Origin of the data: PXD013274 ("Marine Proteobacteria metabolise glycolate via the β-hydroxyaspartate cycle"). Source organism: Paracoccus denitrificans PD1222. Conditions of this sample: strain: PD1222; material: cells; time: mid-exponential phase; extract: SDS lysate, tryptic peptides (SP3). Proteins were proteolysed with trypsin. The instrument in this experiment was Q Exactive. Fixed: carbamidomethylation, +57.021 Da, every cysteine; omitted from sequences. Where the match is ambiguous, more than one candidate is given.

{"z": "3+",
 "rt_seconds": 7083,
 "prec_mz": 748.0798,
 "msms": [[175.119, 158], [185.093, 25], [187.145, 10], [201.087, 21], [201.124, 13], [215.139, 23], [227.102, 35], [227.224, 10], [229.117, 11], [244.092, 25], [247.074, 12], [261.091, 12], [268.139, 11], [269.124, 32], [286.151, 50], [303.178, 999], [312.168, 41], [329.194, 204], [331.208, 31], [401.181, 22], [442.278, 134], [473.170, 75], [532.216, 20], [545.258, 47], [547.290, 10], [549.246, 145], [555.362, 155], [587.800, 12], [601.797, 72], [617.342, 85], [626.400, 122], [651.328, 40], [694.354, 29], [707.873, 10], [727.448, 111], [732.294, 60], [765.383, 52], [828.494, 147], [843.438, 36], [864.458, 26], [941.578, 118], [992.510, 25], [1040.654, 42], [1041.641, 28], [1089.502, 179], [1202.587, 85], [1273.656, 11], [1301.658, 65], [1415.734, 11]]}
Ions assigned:
y(1) +R: 175.119
y(3) +PG: 329.194
y(4) +I: 442.278
y(5) +L: 555.362
y(6) +A: 626.400
y(7) +T: 727.448
y(8) +T: 828.494
y(9) +I: 941.578
y(10) +V: 1040.654
b(5): 617.342
b(7) +PE: 843.438
b(9) +MD: 1089.502
b(9)++: 545.258
b(10) +I: 1202.587
b(10)++: 601.797
b(11) +V: 1301.658
b(11)++: 651.328
b(12)++ +I: 707.873
y(3)-NH3: 312.168
a(11): 1273.656
internal-IT-CO: 187.145
internal-DI-CO: 201.124
internal-IT: 215.139
internal-PE: 227.102
internal-DI: 229.117
internal-MD: 247.074
internal-EM: 261.091
internal-RE-H2O: 268.139
internal-RE: 286.151
internal-PEMD: 473.170
Candidate: FRELAPEMDIVITTALIPGR (near certain, 99%)
Chemical formula: C101H168N26O29S
Theoretical neutral mass: 2241.2191 Da
Error: -0.7 ppm
Matched intensity: 57%
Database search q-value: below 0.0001
Species: Paracoccus denitrificans
Observed mass: 2241.218 Da